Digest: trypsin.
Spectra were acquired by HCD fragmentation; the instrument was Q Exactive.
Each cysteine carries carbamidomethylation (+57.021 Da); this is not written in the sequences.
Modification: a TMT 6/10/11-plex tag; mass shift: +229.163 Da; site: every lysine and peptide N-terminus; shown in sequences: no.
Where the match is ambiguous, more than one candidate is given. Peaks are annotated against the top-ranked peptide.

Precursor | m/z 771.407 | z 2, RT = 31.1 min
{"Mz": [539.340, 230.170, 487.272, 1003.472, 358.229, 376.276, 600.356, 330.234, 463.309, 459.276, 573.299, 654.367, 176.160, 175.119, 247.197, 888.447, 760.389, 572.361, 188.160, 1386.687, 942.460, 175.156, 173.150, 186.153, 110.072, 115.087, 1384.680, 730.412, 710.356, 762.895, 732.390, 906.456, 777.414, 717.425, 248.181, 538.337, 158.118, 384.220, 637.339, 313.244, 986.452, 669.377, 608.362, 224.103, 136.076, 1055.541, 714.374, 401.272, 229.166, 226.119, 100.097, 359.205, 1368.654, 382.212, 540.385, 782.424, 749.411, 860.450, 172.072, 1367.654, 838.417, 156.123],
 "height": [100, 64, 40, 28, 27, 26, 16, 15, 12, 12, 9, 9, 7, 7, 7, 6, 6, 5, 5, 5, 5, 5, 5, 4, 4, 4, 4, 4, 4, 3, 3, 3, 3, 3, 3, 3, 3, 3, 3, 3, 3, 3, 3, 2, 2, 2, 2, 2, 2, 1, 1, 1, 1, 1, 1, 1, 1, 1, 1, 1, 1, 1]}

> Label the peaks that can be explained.
136.076 (imm Y), 230.170 (tag ion), 330.234 (a1), 358.229 (b1), 376.276 (y1), 459.276 (a2), 487.272 (b2), 539.340 (y2), 572.361 (a3), 600.356 (b3), 637.339 (y3-NH3), 654.367 (y3), 732.390 (a4), 760.389 (b4), 762.895 (p-NH3++), 782.424 (y4), 860.450 (a5), 888.447 (b5), 942.460 (y5), 986.452 (b6-NH3), 1003.472 (b6), 1055.541 (y6)

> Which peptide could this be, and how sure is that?
QEICQN(+0.98)YK
Reliability: 99%
Next best: nothing close

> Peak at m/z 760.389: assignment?
m/z 760.389 is identified as b4, representing the first 4 residues (QEIC), charge 1+.

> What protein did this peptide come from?
Annexin A6 (Anxa6, P14824), residues 56 to 63; the same sequence is also encoded elsewhere (other genes: 1).

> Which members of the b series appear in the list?
b1, b2, b3, b4, b5 and b6.

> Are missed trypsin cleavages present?
No.